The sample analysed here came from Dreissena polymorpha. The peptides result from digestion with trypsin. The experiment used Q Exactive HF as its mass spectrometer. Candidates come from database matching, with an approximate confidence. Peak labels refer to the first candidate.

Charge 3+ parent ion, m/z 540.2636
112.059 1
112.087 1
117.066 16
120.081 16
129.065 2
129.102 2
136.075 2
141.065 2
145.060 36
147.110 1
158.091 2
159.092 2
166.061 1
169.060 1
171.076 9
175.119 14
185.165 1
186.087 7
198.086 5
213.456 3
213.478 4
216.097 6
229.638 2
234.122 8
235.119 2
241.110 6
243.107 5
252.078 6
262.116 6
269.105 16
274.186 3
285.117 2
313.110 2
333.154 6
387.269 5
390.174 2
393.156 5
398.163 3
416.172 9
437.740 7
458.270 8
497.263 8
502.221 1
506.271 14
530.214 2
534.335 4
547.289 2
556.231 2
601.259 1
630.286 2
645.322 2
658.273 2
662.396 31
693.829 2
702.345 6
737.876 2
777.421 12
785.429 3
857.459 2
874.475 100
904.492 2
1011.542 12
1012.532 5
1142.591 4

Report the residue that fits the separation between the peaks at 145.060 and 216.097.
The two peaks differ by 71.037; this matches alanine (A), residue mass 71.037.

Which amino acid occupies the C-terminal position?
That is arginine (R).

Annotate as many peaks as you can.
ion	m/z
y8	874.475
b2	145.060
y6	662.396
a2	117.066
int MH	269.105
Imm-F	120.081
y1	175.119
y9^2+	506.271
y9	1011.542
y7	777.421
int FMH	416.172
y9-18^2+	497.263
int NF-28	234.122
int AN	186.087
y8^2+	437.740
b3	216.097
int MH-28	241.110
int ANF	333.154
y12^2+	702.345
int NF	262.116
int GAN	243.107
y3	387.269
b3-18	198.086
int NFM	393.156
y4	534.335
y2	274.186
y11^2+	645.322
int HP	235.119
y12-17^2+	693.829
b4-17	313.110
int GA	129.065
y8-17	857.459
y1-17	158.091
int GANF	390.174
int NFMH	530.214
Imm-R-17	112.087

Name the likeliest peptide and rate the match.
SGANFMHPDGAFLVR
How sure: secure